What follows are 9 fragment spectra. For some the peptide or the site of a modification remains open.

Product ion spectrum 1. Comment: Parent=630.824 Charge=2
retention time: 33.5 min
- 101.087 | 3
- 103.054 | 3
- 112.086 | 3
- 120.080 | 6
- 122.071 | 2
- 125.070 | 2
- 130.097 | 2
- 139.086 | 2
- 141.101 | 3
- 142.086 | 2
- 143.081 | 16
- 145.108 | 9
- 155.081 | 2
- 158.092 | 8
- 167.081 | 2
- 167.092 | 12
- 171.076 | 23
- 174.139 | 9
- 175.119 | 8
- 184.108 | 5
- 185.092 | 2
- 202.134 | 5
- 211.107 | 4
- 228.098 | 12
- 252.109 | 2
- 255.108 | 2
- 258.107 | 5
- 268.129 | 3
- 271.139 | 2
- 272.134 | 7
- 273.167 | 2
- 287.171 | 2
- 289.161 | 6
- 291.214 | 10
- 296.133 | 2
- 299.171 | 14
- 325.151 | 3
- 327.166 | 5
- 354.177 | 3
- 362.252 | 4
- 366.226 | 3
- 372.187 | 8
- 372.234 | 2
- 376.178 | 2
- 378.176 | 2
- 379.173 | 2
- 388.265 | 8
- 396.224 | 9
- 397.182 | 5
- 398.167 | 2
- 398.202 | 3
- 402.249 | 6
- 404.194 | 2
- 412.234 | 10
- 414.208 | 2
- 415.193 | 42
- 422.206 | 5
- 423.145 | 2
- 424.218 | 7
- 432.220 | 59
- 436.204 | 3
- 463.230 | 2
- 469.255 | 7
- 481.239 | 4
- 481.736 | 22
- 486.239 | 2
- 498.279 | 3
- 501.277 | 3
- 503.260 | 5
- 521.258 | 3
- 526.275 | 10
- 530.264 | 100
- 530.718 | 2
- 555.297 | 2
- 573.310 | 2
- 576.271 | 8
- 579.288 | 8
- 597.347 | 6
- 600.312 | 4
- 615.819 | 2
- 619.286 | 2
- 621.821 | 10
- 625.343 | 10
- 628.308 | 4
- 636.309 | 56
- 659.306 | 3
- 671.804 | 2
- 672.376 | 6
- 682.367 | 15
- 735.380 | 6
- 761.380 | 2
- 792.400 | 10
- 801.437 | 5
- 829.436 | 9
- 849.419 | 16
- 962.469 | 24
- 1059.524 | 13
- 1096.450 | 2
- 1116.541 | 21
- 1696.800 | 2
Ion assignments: 175.119 is y1; 432.220 is y4; 579.288 is y5; 636.309 is y6; 735.380 is y7; 792.400 is y8; 849.419 is y9; 962.469 is y10; 481.736 is y10^2; 1059.524 is y11; 530.264 is y11^2; 202.134 is b1; 412.234 is b3; 469.255 is b4; 526.275 is b5; 625.343 is b6; 682.367 is b7; 829.436 is b8; 158.092 is y1-NH3; 414.208 is y4-H2O; 415.193 is y4-NH3; 619.286 is y6-NH3; 521.258 is y11-H2O^2; 174.139 is a1; 498.279 is a5; 597.347 is a6; 801.437 is a8; 621.821 is precursor-H2O^2; 143.081 is int(P(ox)G-CO); 171.076 is int(P(ox)G); 211.107 is int(PP(ox)); 228.098 is int(P(ox)GG); 258.107 is int(P(ox)GS); 268.129 is int(PP(ox)G); 271.139 is int(GGVG); 325.151 is int(PP(ox)GG); 327.166 is int(P(ox)GGV); 424.218 is int(PP(ox)GGV); 481.239 is int(PP(ox)GGVG); 112.086 is Imm-R-NH3; 120.080 is Imm-F; 145.108 is tag ion
Top candidate: (itraq4)-GPP(ox)GGVGFP(ox)GSR
ID confidence: leaning, 75%

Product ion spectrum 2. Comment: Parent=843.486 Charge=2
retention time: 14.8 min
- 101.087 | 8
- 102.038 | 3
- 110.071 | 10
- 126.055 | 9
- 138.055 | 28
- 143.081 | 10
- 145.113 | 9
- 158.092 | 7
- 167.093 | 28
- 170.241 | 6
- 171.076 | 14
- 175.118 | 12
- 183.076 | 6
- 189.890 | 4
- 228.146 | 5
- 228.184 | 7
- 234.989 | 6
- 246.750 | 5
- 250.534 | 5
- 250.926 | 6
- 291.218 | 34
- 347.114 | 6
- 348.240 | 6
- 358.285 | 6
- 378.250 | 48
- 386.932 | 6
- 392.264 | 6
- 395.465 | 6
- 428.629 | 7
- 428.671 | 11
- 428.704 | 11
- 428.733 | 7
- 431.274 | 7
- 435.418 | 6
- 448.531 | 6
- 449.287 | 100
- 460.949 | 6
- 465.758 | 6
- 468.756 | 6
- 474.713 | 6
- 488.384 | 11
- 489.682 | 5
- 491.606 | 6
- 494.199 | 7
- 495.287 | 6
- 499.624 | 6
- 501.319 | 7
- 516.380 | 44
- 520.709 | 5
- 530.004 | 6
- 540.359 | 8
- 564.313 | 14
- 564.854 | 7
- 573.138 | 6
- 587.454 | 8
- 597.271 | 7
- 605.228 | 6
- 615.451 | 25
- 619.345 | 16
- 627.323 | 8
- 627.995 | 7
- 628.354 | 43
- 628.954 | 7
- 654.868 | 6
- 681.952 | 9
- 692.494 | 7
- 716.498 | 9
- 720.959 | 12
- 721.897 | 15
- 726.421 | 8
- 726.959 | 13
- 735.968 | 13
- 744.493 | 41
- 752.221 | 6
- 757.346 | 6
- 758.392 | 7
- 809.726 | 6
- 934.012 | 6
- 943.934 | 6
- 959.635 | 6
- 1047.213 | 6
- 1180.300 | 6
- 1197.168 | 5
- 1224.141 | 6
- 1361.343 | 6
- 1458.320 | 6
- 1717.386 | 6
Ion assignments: 291.218 is y1; 378.250 is y2; 449.287 is y3; 564.313 is y4; 758.392 is y5; 721.897 is y10^2; 516.380 is b2; 615.451 is b3; 744.493 is b4; 619.345 is b8^2; 654.868 is b9^2; 431.274 is y3-H2O; 488.384 is a2; 587.454 is a3; 716.498 is a4; 501.319 is int(K(itraq4)VE); 110.071 is Imm-H
Top candidate: (itraq4)-VK(itraq4)VEPSH(cam)DASK(itraq4)
ID confidence: leaning, 75%

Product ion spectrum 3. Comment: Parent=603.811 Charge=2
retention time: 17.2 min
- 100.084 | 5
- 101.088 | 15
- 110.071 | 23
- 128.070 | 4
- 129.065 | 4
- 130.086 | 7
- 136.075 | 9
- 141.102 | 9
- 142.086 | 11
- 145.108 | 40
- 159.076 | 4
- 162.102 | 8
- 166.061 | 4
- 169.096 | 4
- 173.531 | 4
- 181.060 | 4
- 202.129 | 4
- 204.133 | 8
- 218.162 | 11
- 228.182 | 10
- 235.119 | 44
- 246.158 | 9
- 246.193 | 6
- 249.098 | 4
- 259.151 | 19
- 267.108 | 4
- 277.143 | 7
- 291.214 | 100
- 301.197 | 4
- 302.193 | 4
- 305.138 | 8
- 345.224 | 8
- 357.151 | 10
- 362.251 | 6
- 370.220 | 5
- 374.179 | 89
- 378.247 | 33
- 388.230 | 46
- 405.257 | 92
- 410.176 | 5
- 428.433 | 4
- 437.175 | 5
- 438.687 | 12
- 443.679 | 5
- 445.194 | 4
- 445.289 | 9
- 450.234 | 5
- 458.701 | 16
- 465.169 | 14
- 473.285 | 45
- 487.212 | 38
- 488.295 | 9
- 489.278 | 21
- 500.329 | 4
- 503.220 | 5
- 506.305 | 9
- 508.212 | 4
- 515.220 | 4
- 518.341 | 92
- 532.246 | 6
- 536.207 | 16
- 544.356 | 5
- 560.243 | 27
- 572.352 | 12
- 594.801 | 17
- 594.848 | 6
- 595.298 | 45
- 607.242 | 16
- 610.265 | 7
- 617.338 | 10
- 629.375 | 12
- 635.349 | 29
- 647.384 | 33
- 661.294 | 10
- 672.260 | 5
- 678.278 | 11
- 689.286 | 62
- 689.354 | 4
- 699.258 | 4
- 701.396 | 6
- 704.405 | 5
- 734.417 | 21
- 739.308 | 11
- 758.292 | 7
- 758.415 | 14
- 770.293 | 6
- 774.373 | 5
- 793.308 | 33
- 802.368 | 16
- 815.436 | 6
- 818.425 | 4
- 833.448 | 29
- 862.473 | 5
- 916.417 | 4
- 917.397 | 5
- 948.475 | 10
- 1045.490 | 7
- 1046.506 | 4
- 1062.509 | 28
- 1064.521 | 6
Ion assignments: 291.214 is y1; 405.257 is y2; 518.341 is y3; 647.384 is y4; 833.448 is y5; 948.475 is y6; 259.151 is b1; 374.179 is b2; 560.243 is b3; 689.286 is b4; 802.368 is b5; 916.417 is b6; 388.230 is y2-NH3; 500.329 is y3-H2O; 629.375 is y4-H2O; 815.436 is y5-H2O; 357.151 is b2-NH3; 672.260 is b4-NH3; 532.246 is a3; 661.294 is a4; 774.373 is a5; 595.298 is precursor-NH3^2; 145.108 is tag ion
Top candidate: (itraq4)-NDE(cam)ELNK(itraq4)
ID confidence: leaning, 75%

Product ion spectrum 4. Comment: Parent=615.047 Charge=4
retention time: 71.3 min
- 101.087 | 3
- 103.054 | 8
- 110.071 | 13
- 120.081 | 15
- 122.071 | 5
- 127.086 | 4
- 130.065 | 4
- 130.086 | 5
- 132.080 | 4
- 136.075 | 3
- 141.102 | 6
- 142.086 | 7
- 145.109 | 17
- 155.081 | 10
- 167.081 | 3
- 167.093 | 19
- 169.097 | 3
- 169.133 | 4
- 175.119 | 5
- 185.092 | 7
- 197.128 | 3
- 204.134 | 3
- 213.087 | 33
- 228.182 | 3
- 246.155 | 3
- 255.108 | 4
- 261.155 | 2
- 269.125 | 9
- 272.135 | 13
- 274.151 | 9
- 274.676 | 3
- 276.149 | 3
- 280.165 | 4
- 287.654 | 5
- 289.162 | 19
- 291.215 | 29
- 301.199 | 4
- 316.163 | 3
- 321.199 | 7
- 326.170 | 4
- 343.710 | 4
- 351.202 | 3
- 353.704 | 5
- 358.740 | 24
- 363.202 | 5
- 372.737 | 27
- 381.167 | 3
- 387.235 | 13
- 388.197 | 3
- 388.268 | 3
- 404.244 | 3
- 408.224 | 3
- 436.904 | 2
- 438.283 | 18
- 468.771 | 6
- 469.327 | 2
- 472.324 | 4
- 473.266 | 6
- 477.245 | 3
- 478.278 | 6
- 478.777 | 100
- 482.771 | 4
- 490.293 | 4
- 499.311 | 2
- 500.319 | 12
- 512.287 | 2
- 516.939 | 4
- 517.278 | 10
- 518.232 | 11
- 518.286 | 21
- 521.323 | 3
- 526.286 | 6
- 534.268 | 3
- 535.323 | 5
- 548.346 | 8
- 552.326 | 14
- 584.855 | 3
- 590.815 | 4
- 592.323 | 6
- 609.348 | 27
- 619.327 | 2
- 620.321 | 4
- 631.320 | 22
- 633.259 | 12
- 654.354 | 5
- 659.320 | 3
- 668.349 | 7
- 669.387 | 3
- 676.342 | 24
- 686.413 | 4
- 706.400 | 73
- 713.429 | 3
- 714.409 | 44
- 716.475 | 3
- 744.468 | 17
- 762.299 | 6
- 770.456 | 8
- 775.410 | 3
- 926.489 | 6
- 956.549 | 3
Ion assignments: 175.119 is y1; 289.162 is y2; 518.232 is y4; 633.259 is y5; 762.299 is y6; 274.151 is b1; 387.235 is b2; 500.319 is b3; 713.429 is b5; 770.456 is b6; 482.771 is b7^2; 526.286 is b8^2; 668.349 is b10^2; 516.939 is b12^3; 272.135 is y2-NH3; 517.278 is b8-H2O^2; 590.815 is b9-H2O^2; 246.155 is a1; 472.324 is a3; 110.071 is Imm-H; 120.081 is Imm-F; 145.109 is tag ion
Top candidate: (itraq4)-EIINVGH(cam)SFHVNFEDNDNR
ID confidence: leaning, 70%

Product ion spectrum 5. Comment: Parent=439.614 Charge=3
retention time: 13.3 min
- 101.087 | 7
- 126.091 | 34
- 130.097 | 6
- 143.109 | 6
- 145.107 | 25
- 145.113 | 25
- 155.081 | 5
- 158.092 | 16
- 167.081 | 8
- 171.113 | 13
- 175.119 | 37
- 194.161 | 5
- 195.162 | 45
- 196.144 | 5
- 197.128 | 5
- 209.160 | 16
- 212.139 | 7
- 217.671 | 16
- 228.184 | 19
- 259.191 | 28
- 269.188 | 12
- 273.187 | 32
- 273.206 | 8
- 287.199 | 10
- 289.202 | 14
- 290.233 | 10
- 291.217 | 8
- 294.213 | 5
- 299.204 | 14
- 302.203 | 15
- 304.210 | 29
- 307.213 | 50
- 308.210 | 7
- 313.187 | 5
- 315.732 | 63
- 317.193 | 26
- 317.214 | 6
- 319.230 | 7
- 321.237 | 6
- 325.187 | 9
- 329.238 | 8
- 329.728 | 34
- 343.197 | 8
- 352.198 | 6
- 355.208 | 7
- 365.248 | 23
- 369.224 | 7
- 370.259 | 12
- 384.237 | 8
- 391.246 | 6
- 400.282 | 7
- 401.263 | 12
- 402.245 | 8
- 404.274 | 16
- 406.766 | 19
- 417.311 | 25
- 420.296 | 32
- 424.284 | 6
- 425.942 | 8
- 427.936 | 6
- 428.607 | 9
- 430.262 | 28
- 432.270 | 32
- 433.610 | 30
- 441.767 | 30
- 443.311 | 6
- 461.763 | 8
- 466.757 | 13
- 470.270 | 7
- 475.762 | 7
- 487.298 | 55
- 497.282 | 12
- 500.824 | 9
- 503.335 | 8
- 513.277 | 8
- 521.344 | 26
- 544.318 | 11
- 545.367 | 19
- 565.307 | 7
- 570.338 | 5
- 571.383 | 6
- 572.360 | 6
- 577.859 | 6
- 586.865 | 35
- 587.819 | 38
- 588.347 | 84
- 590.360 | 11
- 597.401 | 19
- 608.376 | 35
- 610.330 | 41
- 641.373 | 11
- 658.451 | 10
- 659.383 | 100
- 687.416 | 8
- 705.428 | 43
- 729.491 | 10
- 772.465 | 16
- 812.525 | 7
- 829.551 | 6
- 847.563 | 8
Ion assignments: 175.119 is y1; 317.193 is y3; 487.298 is y4; 588.347 is y5; 659.383 is y6; 772.465 is y7; 417.311 is b1; 209.160 is b1^2; 545.367 is b2; 273.187 is b2^2; 658.451 is b3; 329.728 is b3^2; 729.491 is b4; 365.248 is b4^2; 500.824 is b6^2; 158.092 is y1-NH3; 470.270 is y4-NH3; 570.338 is y5-H2O; 641.373 is y6-H2O; 441.767 is y8-H2O^2; 812.525 is b5-H2O; 406.766 is b5-H2O^2; 433.610 is precursor-H2O^3; 313.187 is int(QLA); 325.187 is int(ATK(ac)-H2O); 343.197 is int(ATK(ac)); 126.091 is Imm-K(ac)-NH3
Top candidate: (itraq4)-K(itraq4)QLATK(ac)AAR
ID confidence: fairly confident, 90%
Backbone bonds with an ion: 7 of 8; Residues whose order the peaks leave open: none

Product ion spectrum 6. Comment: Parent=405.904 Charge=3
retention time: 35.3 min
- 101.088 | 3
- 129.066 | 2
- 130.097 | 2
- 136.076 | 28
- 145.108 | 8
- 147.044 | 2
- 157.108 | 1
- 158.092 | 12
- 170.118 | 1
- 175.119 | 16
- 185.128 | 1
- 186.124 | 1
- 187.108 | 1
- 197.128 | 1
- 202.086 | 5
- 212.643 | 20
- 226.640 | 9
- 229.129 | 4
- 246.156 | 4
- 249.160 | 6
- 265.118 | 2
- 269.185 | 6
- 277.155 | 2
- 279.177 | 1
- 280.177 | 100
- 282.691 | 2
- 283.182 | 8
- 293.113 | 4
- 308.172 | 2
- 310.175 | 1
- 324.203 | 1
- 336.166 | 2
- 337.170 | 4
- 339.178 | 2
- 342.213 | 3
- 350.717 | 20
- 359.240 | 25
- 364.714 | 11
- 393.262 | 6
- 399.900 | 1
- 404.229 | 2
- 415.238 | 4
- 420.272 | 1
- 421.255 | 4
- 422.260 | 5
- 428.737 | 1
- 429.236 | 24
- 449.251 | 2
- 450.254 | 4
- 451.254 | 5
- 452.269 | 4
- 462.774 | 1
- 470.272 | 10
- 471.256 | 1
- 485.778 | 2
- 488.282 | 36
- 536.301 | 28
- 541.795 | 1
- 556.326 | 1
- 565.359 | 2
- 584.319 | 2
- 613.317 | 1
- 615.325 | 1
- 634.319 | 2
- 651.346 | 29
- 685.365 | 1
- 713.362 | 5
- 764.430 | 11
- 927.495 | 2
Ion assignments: 175.119 is y1; 246.156 is y2; 488.282 is y4; 615.325 is b3; 308.172 is b3^2; 364.714 is b4^2; 421.255 is b5^2; 485.778 is b6^2; 157.108 is y1-H2O; 158.092 is y1-NH3; 229.129 is y2-NH3; 470.272 is y4-H2O; 471.256 is y4-NH3; 449.251 is y7-H2O^2; 399.900 is precursor-H2O^3; 145.108 is tag ion
Top candidate: (itraq4)-RQE(cam)LLEAR
ID confidence: tentative, 55%

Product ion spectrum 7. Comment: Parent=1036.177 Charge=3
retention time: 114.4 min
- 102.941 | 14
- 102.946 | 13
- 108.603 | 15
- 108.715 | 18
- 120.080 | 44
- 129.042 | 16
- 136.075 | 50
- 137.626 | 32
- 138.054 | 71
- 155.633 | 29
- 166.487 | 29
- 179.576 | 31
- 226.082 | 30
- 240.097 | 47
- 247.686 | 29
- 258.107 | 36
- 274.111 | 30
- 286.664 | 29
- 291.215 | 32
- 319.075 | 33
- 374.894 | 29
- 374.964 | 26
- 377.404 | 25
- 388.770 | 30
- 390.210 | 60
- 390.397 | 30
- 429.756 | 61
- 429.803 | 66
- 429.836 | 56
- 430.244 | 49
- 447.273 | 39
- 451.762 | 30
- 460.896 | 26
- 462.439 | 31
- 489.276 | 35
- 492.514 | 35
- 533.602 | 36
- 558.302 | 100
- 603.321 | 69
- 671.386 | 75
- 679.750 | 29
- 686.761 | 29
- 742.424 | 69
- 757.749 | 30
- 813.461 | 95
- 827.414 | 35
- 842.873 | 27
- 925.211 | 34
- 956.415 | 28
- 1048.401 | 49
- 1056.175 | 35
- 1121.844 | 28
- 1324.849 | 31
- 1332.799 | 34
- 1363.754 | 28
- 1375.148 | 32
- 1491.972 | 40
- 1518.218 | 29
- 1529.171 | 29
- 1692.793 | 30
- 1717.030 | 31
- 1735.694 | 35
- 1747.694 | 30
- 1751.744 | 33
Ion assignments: 390.210 is y3; 489.276 is y4; 603.321 is y5; 827.414 is y7; 430.244 is b2; 558.302 is b3; 671.386 is b4; 742.424 is b5; 813.461 is b6; 136.075 is Imm-Y
Top candidate: (itraq4)-VE(cam)QIAAIAQELNELDYYDSHNVNTR
ID confidence: tentative, 40%

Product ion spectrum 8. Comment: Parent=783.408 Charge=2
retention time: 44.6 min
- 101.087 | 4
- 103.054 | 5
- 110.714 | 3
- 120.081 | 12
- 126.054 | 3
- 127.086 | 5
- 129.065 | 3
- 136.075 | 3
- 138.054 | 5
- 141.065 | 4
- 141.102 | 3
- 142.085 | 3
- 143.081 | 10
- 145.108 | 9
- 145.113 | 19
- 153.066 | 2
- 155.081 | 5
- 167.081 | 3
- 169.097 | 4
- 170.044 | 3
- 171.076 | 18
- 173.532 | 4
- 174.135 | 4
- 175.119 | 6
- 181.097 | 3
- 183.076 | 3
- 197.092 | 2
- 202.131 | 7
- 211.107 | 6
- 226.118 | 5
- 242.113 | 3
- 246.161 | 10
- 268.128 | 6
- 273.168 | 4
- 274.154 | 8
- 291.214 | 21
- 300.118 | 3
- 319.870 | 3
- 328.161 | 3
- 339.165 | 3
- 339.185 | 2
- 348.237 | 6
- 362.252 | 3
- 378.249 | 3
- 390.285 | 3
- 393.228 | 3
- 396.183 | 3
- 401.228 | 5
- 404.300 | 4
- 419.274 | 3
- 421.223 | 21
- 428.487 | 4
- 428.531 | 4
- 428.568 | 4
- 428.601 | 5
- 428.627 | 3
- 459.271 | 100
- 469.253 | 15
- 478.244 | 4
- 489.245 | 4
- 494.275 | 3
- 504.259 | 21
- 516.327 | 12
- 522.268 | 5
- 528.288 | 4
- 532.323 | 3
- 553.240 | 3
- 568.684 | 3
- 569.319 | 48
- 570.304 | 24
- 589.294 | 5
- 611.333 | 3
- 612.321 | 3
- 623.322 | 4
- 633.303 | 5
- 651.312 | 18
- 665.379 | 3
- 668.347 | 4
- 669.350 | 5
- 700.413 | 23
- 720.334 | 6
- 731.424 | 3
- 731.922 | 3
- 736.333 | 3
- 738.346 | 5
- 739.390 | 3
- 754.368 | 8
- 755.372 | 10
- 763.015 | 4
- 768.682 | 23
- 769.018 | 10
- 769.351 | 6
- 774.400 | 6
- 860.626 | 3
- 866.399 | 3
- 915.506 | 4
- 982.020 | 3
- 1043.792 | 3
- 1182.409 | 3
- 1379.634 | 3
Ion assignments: 291.214 is y1; 348.237 is y2; 459.271 is y3; 700.413 is y5; 915.506 is y7; 274.154 is b1; 421.223 is b2; 522.268 is b3; 651.312 is b4; 738.346 is b5; 866.399 is b6; 569.319 is y4-H2O; 570.304 is y4-NH3; 504.259 is b3-H2O; 633.303 is b4-H2O; 720.334 is b5-H2O; 246.161 is a1; 393.228 is a2; 494.275 is a3; 623.322 is a4; 774.400 is precursor-H2O^2; 120.081 is Imm-F
Top candidate: (itraq4)-EFTESQLQE(-h2o)GK(itraq4)
ID confidence: fairly confident, 90%
Backbone bonds with an ion: 9 of 10; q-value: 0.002; Residues whose order the peaks leave open: L7-Q8

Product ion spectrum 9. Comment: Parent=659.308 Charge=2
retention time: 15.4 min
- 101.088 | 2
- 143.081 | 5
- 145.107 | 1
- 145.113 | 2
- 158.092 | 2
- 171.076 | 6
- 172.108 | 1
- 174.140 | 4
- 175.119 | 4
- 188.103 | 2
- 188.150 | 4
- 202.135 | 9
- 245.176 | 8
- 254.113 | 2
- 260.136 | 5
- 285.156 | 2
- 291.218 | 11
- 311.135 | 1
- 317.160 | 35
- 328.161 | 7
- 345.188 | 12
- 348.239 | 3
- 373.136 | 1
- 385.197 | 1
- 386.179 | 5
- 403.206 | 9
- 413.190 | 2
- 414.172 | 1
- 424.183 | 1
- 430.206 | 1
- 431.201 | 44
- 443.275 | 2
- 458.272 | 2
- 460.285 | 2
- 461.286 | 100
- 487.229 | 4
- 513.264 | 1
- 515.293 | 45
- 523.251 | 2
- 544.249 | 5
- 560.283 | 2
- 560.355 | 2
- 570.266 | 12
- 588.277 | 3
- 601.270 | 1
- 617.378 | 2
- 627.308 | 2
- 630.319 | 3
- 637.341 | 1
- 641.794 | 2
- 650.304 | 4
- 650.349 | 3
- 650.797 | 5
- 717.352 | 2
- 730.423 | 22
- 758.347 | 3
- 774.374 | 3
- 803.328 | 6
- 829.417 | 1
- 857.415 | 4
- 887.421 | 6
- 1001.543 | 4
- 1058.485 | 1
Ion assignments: 175.119 is y1; 345.188 is y3; 458.272 is y4; 515.293 is y5; 630.319 is y6; 717.352 is y7; 774.374 is y8; 887.421 is y9; 1058.485 is y11; 260.136 is b1; 317.160 is b2; 431.201 is b3; 544.249 is b4; 601.270 is b5; 803.328 is b7; 158.092 is y1-NH3; 328.161 is y3-NH3; 413.190 is b3-H2O; 414.172 is b3-NH3; 403.206 is a3; 650.304 is precursor-H2O^2; 650.797 is precursor-NH3^2; 143.081 is int(P(ox)G-CO); 171.076 is int(P(ox)G); 373.136 is int(P(ox)GSD)
Top candidate: (itraq4)-DGNP(ox)GSDGLP(ox)GR
ID confidence: leaning, 75%

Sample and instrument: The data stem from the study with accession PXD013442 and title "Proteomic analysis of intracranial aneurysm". Sample from Homo sapiens. Experimental condition: material: brain vessel tissue; groups in itraq mix: control and three intracranial aneurysm subgroups (pooled). The peptides come from proteins digested with trypsin. Which instrument and fragmentation? LTQ Orbitrap and HCD.